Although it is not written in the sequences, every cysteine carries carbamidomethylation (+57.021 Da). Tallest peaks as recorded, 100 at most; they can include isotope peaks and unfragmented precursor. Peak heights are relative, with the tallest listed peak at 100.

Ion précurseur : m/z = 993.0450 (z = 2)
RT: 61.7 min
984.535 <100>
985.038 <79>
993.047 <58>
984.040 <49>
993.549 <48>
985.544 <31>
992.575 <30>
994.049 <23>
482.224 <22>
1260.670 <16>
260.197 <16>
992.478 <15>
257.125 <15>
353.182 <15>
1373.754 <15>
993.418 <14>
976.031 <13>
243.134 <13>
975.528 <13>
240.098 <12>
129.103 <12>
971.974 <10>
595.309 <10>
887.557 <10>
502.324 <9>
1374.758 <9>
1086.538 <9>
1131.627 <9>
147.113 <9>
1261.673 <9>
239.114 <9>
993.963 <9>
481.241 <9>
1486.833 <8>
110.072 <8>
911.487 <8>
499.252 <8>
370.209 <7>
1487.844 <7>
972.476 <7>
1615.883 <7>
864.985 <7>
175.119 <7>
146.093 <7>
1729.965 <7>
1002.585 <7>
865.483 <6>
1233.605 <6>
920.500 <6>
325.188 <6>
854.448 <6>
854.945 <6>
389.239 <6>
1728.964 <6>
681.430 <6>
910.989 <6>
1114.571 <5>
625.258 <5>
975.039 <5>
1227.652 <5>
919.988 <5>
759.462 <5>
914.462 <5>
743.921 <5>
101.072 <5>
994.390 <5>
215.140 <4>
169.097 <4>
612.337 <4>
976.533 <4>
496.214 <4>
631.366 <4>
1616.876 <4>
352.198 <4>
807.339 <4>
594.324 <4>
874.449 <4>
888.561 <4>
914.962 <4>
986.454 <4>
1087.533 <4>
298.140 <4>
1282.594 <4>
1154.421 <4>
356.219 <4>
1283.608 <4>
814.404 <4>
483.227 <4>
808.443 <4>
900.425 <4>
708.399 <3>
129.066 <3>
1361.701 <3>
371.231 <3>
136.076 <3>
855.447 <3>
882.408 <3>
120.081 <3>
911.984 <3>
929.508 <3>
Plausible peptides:
1. QQLELLEEDKKELELK (very strong, 99%)
Modifications: none
Chemical formula: C87H149N21O31
Error: +1.3 ppm
Share of listed intensity explained: 73%
Protein match: Shootin-1 (SHTN1, A0MZ66)
Location: 308-323
Peak annotations:
mz,ion
147.11,y1
260.20,y2
389.24,y3
502.32,y4
631.37,y5
759.46,y6
887.56,y7
1002.59,y8
1131.63,y9
1260.67,y10
1373.75,y11
1486.83,y12
743.92,y12^2
1615.88,y13
808.44,y13^2
1728.96,y14
864.99,y14^2
257.13,b2
370.21,b3
499.25,b4
612.34,b5
919.99,b15^2
129.10,y1-H2O
371.23,y3-H2O
920.50,y15-NH3^2
239.11,b2-H2O
240.10,b2-NH3
352.20,b3-H2O
353.18,b3-NH3
481.24,b4-H2O
482.22,b4-NH3
594.32,b5-H2O
595.31,b5-NH3
708.40,b6-NH3
910.99,b15-H2O^2
911.49,b15-NH3^2
101.07,a1
984.04,p-H2O^2
984.54,p-NH3^2
993.05,p^2
215.14,int LE-CO
243.13,int LE
356.22,int LEL
483.23,b4-NH3 iso1
865.48,y14^2 iso1
888.56,y7 iso1
911.98,b15-NH3^2 iso1
985.04,p-NH3^2 iso1
985.54,p-NH3^2 iso2
993.55,p^2 iso1
994.05,p^2 iso2
1261.67,y10 iso1
1374.76,y11 iso1
1487.84,y12 iso1
1616.88,y13 iso1
1729.97,y14 iso1

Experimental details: Sampled organism(s): Homo sapiens. Sample details: material: bladder tissue; method: LC-MS/MS, Q Exactive HF. Proteins were proteolysed with trypsin. The spectra were recorded with HCD fragmentation.